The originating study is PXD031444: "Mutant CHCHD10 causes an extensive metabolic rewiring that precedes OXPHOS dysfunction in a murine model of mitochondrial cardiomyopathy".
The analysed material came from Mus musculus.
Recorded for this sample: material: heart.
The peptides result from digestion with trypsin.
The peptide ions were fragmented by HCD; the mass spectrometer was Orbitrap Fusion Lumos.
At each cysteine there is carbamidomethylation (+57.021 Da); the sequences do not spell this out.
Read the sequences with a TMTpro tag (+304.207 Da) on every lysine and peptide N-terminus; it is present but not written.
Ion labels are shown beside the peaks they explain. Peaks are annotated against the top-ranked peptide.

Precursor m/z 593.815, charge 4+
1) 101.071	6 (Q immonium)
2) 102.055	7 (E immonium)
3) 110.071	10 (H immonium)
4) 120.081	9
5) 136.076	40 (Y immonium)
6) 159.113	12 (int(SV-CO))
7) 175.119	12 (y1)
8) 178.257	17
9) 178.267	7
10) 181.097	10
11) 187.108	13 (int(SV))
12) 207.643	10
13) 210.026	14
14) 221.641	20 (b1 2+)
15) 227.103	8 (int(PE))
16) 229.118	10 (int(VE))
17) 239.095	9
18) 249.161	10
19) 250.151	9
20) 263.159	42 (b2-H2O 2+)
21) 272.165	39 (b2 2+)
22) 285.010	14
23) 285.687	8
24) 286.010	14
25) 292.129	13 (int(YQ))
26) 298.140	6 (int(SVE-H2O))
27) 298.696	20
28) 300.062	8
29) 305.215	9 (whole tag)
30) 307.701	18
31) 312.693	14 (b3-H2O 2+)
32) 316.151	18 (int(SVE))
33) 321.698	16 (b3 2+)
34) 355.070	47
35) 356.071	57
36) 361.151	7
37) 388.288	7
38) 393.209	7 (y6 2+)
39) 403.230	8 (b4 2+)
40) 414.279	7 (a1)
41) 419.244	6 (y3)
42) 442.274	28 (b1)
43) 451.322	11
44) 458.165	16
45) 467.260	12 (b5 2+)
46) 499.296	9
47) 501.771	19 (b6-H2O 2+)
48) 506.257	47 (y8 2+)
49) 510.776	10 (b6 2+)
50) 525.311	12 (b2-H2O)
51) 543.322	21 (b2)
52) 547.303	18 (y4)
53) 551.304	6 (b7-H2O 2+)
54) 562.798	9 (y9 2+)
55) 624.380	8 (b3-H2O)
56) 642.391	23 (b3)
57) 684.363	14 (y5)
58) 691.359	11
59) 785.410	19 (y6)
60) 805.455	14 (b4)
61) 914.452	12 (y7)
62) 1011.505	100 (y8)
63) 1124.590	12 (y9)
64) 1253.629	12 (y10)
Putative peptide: HTVYQSVELPETHQMLR, 0.99
Molecular formula: C98[13C]7H167N27[15N]2O31S
Calculated monoisotopic mass: 2371.2279 Da